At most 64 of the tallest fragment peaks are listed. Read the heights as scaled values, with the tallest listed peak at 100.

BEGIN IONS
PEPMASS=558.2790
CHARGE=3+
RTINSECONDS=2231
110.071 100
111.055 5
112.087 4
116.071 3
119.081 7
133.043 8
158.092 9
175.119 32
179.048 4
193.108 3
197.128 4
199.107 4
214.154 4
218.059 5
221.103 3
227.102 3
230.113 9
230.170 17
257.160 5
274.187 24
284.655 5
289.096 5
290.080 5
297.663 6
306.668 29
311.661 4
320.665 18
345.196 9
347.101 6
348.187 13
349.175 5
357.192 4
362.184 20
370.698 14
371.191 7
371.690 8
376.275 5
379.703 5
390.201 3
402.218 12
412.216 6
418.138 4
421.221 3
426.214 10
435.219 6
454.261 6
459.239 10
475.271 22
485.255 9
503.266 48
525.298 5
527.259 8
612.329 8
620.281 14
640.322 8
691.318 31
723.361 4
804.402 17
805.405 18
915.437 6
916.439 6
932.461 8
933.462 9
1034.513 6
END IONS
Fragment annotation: y1 +R 175.119 | y2 +V 274.187 | y5 +GC[Carbamidomethyl]E 620.281 | y6 +A 691.318 | y7 +L 804.402 | y8 +Q 932.461 | b1 +[TMT6plex]-D 345.196 | b2 +G 402.218 | b3 +T 503.266 | b4 +H 640.322 | b4^2 320.665 | b5^2 +T 371.191 | b6^2 +Q 435.219 | y1-NH3 158.092 | y2-NH3 257.160 | y8-NH3 915.437 | b3-H2O 485.255 | b4-H2O^2 311.661 | b5-H2O 723.361 | b5-H2O^2 362.184 | b6-H2O^2 426.214 | a3 475.271 | a4 612.329 | internal-GC[Carbamidomethyl] 218.059 | internal-TQ 230.113 | internal-AGC[Carbamidomethyl] 289.096 | internal-C[Carbamidomethyl]E 290.080 | internal-GC[Carbamidomethyl]E 347.101 | internal-AGC[Carbamidomethyl]E 418.138 | H immonium 110.071 | R-NH3 immonium 112.087 | C(cam) immonium 133.043 | tag ion 230.170 | y8-NH3 M+1 916.439 | y8 M+1 933.462
What it could be:
1. [TMT6plex]-DGTHTQLAGC[Carbamidomethyl]EVR (prob. 0.99)
Modified residues: a TMT 6/10/11-plex tag on the N-terminus and carbamidomethylation on C10; Formula: C65[13C]4H114N21[15N]O24S; Calculated monoisotopic mass: 1671.8202 Da; Precursor error: -3.0 ppm; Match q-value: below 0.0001; Order not shown by the fragments: G9-E11

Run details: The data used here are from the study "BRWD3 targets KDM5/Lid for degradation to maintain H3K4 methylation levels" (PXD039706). The analysed material came from Drosophila melanogaster. Recorded for this sample: material: embryos; time: 18-24 h after egg laying; extract: anti-HA immunoprecipitation; mixed conditions: BRWD3-HA IP and Oregon-R control IP, 3 replicates each. Proteins were subjected to digestion with trypsin. Acquisition details: instrument Orbitrap Fusion, fragmentation HCD.